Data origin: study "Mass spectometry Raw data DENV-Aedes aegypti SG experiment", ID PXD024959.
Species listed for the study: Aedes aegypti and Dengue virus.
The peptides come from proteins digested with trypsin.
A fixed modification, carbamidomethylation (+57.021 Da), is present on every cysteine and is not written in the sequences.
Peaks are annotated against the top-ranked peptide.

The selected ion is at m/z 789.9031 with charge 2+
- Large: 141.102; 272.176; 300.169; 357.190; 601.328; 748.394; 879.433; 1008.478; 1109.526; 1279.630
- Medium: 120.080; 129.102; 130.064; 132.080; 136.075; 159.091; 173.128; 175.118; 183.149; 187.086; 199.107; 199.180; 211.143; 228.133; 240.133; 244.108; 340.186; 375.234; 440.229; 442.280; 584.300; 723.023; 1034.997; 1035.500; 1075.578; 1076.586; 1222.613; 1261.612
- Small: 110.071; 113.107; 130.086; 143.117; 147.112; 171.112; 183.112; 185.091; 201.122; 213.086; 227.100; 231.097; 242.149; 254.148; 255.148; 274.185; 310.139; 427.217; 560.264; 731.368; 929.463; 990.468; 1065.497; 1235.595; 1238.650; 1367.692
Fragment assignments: {"y1": 175.12, "y2": 274.19, "y3": 375.23, "y5": 601.33, "y6": 748.39, "y7": 879.43, "y8": 1008.48, "y9": 1109.53, "y10": 1222.61, "y11": 1279.63, "b2": 300.17, "b3": 357.19, "y5-NH3": 584.30, "y6-NH3": 731.37, "y8-H2O": 990.47, "y11-H2O": 1261.61, "a2": 272.18, "int. GL-CO": 143.12, "int. GL": 171.11, "int. TV-CO": 173.13, "int. TV-H2O": 183.11, "int. PE-CO": 199.11, "int. TV": 201.12, "int. TE-H2O": 213.09, "int. PE": 227.10, "int. TE": 231.10, "int. WG": 244.11, "int. PETV": 427.22, "immonium F": 120.08, "immonium W": 159.09}
Ranked matches:
#1 LWGLTEMFPETVR | 0.99
Chemical formula: C73H111N17O20S; Error: +0.3 ppm; Intensity explained: 72%; Protein: Mitochondrial import receptor subunit TOM22 homolog (110675667, A0A6I8U2Y3); Species: Aedes aegypti; Measured neutral mass: 1577.792 Da; Stretches of unproven order: L1-W2, P9-E10